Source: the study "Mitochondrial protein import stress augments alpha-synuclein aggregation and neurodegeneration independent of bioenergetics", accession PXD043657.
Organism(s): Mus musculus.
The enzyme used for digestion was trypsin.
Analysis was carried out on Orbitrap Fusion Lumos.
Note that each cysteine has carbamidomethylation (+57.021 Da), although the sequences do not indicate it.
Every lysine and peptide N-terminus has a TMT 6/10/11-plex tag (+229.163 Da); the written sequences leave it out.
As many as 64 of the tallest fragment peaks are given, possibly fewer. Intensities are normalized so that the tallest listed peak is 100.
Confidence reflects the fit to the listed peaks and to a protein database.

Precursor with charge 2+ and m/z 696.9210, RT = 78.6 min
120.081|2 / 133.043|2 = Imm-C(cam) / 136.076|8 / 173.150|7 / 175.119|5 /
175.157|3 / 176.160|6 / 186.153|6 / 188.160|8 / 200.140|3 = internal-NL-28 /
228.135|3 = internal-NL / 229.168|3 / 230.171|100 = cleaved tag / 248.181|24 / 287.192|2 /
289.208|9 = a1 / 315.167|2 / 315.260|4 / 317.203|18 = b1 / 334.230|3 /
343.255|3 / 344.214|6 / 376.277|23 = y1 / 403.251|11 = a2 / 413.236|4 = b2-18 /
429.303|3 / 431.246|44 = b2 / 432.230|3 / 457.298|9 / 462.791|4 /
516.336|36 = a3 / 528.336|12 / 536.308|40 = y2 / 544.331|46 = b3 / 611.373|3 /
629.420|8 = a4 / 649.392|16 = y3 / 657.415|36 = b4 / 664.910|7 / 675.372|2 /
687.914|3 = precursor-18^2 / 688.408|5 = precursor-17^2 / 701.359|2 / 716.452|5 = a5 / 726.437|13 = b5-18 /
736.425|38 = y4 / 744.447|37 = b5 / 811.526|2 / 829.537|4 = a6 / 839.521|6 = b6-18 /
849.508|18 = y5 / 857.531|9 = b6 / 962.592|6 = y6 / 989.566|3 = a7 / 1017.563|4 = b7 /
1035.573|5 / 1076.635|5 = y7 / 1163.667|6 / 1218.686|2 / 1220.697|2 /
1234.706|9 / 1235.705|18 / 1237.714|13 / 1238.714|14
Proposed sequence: SNLLSICK, confident, 99%
Modified residues: only the fixed ones
Chemical formula: C55[13C]8H111N13[15N]2O17S
Monoisotopic mass: 1391.8212 Da
Mass error: +4.5 ppm
From protein: Myelin proteolipid protein (Plp1, P60202)
Residues: 222-229
Protein's organism: Mus musculus
Neutral mass: 1391.827 Da